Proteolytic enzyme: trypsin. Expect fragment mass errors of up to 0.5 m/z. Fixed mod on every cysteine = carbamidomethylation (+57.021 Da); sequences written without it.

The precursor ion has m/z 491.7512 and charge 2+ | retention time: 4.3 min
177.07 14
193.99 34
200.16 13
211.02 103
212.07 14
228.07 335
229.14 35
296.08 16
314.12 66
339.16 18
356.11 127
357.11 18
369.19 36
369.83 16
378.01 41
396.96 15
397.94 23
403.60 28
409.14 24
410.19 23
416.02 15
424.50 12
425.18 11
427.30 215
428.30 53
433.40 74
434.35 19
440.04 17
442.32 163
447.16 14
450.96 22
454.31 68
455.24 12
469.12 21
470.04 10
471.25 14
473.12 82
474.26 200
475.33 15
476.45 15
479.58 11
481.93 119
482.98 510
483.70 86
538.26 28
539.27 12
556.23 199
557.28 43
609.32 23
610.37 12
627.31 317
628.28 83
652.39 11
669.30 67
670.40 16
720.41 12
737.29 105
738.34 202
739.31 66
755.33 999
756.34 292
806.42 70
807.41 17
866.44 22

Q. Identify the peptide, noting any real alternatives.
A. VQQAELHTG, confident, 99%

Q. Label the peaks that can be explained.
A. b_2-NH3 (211.02), b_2 (228.07), y_3 (314.12), b_3 (356.11), b_3 isotope (357.11), y_7-H2O^2+ (369.19), y_4 or b_4 (427.30), y_8^2+ (442.32), p-H2O^2+ (482.98), p-NH3^2+ (483.70), y_5 or b_5 (556.23), y_6-H2O (609.32), y_6-H2O isotope (610.37), y_6 (627.31), y_6 isotope (628.28), b_6 (669.30), b_6 isotope (670.40), y_7-H2O (737.29), y_7-NH3 (738.34), y_7-NH3 isotope (739.31), y_7 (755.33), y_7 isotope (756.34), b_7 (806.42), b_7 isotope (807.41), y_8-NH3 (866.44)

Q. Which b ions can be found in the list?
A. b2, b3, b6 and b7.

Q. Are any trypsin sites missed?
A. No site was missed.

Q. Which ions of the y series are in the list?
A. y3, y6, y7 and y8.